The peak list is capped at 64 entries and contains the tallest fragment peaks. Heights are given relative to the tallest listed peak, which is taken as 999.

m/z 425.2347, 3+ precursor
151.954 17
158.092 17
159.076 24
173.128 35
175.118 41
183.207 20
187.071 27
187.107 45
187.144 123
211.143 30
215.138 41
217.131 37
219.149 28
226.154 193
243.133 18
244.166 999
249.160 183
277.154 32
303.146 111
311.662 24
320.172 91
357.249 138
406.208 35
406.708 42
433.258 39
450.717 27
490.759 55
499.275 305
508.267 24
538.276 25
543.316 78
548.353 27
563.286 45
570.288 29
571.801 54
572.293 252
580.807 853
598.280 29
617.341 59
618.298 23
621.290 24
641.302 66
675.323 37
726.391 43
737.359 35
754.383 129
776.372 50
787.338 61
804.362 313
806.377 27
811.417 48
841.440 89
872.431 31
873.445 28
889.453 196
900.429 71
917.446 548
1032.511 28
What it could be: {"LYRPSNGELPK": "confident"}
Molecular formula: C57H92N16O17
Theoretical neutral mass: 1272.6826 Da
Mass error: -0.3 ppm
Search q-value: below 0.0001
Source protein: Heterodisulfide reductase subunit A (hdrA, O66715)
Protein's organism: Aquifex aeolicus
Neutral mass: 1272.682 Da
Order not shown by the fragments: P4-S5, G7-E8, P10-K11
Fragment ions: 159.076 = GE-CO internal; 187.071 = GE internal; 211.143 = LP internal; 215.138 = EL-CO internal; 217.131 = b3++; 226.154 = y2-H2O; 243.133 = EL internal; 244.166 = y2; 249.160 = a2; 277.154 = b2; 320.172 = YR internal; 357.249 = y3; 433.258 = b3; 450.717 = b8-NH3++; 490.759 = y9-NH3++; 499.275 = y9++; 543.316 = y5; 571.801 = y10-H2O++; 572.293 = y10-NH3++; 580.807 = y10++; 598.280 = PSNGEL internal; 617.341 = b5; 841.440 = y8; 889.453 = a8; 900.429 = b8-NH3; 917.446 = b8

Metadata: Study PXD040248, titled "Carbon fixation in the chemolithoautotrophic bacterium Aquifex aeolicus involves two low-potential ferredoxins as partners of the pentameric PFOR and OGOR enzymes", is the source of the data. Organism(s): Aquifex aeolicus. Recorded for this sample: strain: VF5; material: cells; medium: SME mineral medium with H2/CO2 and thiosulfate; time: late exponential phase; extract: soluble fraction. Proteins were proteolysed with trypsin. The instrument in this experiment was Q Exactive; ions were fragmented by HCD.